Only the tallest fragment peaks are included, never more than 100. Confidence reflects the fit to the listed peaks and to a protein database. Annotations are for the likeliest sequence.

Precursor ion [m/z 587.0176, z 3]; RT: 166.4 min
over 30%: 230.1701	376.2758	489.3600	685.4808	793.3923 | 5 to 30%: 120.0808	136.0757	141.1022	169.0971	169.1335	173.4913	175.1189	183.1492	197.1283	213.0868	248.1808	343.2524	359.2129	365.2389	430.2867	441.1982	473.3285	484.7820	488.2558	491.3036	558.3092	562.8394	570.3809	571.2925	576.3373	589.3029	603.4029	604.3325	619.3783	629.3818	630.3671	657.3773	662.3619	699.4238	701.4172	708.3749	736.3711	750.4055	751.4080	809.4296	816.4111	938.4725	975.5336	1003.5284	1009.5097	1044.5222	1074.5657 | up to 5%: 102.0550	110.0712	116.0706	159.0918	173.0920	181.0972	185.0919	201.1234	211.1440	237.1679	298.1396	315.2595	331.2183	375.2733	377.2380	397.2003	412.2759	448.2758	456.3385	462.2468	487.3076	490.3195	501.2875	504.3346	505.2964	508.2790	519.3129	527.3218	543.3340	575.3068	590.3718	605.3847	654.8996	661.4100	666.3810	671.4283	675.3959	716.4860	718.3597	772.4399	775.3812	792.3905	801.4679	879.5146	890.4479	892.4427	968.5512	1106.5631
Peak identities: y1 +K[+229.1629] = 376.2758, y2 +I = 489.3600, y4 +PV = 685.4808, b1 +[+229.1629]-E = 359.2129, b2 +E = 488.2558, b3 +T = 589.3029, b4 +F = 736.3711, b5 +G = 793.3923, b6 +P = 890.4479, b7 +L = 1003.5284, b8 +A = 1074.5657, b3-18 = 571.2925, b4-18 = 718.3597, b5-18 = 775.3812, a1 = 331.2183, a4 = 708.3749, a7 = 975.5336, int. AP-28 = 141.1022, int. AP = 169.0971, int. PV-28 = 169.1335, int. PL-28 = 183.1492, int. PV = 197.1283, int. PL = 211.1440, immonium E = 102.0550, immonium F = 120.0808, intact tag = 230.1701
ID: [+229.1629]-EETFGPLAPVIK[+229.1629]
Conf.: 0.99
PTMs: a TMT 6/10/11-plex tag on the N-terminus and a TMT 6/10/11-plex tag on K12 | Monoisotopic mass: 1758.0333 Da | Precursor error: -1.3 ppm | Order taken from the database: P9-V10

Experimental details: The sample was prepared from Sus scrofa domesticus. The digestion used trypsin. Instrument and fragmentation method: Orbitrap Fusion, HCD.